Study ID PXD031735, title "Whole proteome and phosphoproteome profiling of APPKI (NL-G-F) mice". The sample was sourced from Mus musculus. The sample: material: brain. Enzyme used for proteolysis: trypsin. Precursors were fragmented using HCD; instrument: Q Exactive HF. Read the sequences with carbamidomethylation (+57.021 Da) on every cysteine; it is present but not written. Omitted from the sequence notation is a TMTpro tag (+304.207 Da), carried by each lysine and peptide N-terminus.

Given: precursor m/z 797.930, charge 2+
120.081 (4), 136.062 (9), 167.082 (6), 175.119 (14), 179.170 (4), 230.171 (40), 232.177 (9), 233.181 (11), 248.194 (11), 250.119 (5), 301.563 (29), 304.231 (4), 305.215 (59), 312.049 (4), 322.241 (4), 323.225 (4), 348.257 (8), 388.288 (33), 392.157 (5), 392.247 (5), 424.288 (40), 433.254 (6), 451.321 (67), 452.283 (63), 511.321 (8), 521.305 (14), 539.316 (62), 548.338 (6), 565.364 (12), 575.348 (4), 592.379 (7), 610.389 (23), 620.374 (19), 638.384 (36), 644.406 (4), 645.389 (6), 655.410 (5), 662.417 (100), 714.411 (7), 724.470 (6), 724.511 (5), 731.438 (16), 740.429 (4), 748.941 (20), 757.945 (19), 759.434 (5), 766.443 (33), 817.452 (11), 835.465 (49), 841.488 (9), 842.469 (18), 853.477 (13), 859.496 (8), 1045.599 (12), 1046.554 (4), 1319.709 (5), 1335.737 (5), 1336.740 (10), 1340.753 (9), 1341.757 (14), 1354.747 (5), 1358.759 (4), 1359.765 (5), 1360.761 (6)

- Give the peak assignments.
  y1 451.321
y2 565.364
y3 662.417
b1 452.283
b2 539.316
b3 638.384
b4 766.443
y2-NH3 548.338
y3-H2O 644.406
y3-NH3 645.389
y4-H3PO4 731.438
y5-H3PO4 859.496
y7-H3PO4 1045.599
b2-H2O 521.305
b3-H2O 620.374
b5-H3PO4 835.465
b7-H3PO4 1046.554
a1 424.288
a2 511.321
a3 610.389
parent-H3PO4²⁺ 748.941
Imm-F 120.081
whole tag 305.215

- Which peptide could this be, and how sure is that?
  FSVQS(ph)PNK
Match probability: 0.99
Other possibilities: none close

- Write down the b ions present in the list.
  b1, b2, b3 and b4.